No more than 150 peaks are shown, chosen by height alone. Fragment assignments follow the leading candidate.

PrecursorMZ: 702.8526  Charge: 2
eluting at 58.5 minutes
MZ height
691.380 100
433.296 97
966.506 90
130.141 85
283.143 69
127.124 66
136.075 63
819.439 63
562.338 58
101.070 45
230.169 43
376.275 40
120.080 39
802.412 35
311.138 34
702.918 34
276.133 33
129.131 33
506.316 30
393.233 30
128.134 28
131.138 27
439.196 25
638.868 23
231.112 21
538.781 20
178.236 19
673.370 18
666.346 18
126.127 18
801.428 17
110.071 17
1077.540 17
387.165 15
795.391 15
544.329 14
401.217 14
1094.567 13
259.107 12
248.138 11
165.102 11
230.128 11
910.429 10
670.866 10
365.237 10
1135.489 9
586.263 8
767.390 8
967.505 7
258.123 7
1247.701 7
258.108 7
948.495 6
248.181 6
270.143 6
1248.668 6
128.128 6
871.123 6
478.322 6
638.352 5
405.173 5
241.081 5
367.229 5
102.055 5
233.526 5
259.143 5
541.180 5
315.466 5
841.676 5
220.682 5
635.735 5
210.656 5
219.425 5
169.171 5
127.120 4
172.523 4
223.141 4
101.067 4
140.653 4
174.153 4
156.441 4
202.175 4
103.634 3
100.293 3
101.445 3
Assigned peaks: y1 376.28, y2 433.30, y3 562.34, y4 691.38, y5 819.44, y6 966.51, y7 1094.57, b2 311.14, b3 439.20, b4 586.26, y3-H2O 544.33, y4-H2O 673.37, y5-H2O 801.43, y5-NH3 802.41, y5-H2O++ 401.22, y6-H2O 948.50, y7-NH3 1077.54, y7-H2O++ 538.78, a2 283.14, int(FQ-CO) 248.14, int(QE) 258.11, int(FQ) 276.13, int(FQE-H2O) 387.17, int(FQE) 405.17, imm. Q 101.07, imm. E 102.06, imm. F 120.08, imm. Y 136.08, cleaved tag 230.17, tag reporter 126.13, tag reporter 127.12, tag reporter 127.12, tag reporter 128.13, tag reporter 128.13, tag reporter 129.13, tag reporter 130.14, tag reporter 131.14, y6 isotope 967.51
Call: YFQFQEEGK[+229.1629] (near certain, 99%)
Chemical formula: C63[13C]4H94N13[15N]O19
Calculated monoisotopic mass: 1403.6924 Da
Mass error: -1.3 ppm
Precursor neutral mass: 1403.691 Da
Stretches of unproven order: Y1-F2

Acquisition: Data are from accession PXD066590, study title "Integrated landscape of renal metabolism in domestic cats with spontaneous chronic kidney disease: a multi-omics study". Origin (species): Felis catus. Recorded for this sample: material: kidney cortex. The proteins underwent trypsin digestion. The peptides were measured on Orbitrap Fusion Lumos.